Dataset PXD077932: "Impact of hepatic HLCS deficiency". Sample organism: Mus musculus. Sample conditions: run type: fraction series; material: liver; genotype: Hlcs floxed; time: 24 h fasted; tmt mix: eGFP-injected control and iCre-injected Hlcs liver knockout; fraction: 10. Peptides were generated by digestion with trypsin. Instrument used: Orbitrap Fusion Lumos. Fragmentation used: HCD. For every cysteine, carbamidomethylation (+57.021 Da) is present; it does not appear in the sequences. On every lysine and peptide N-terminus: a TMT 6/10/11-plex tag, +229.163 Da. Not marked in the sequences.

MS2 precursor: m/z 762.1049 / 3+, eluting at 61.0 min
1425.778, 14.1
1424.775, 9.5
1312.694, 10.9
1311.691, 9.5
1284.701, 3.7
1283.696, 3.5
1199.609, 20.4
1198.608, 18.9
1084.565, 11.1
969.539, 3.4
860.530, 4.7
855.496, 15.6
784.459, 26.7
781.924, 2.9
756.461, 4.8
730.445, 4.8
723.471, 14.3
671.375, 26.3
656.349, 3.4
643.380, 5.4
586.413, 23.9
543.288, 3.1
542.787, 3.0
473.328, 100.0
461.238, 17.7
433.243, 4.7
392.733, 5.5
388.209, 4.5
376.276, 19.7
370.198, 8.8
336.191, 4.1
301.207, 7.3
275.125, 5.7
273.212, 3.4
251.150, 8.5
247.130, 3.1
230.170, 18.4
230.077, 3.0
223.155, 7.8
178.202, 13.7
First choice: ACPLLANDNILHHLPK (0.99)
Formula: C97[13C]8H172N26[15N]2O26S; Intensity explained: 90%; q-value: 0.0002; Source protein: Arylacetamide deacetylase (Aadac, Q99PG0); Location: 318-333; Protein's organism: Mus musculus
What each peak is: 223.155 internal-LH-CO; 230.077 internal-ND; 230.170 tag ion; 247.130 internal-HH-CO; 251.150 internal-LH; 273.212 a1; 275.125 internal-HH; 301.207 b1; 376.276 y1; 388.209 internal-LHH; 433.243 a2; 461.238 b2; 473.328 y2; 586.413 y3; 643.380 a4; 671.375 b4; 723.471 y4; 756.461 a5; 784.459 b5; 855.496 b6; 860.530 y5; 969.539 b7; 1084.565 b8; 1198.608 b9; 1199.609 b9 isotope; 1283.696 a10; 1284.701 a10 isotope; 1311.691 b10; 1312.694 b10 isotope; 1424.775 b11; 1425.778 b11 isotope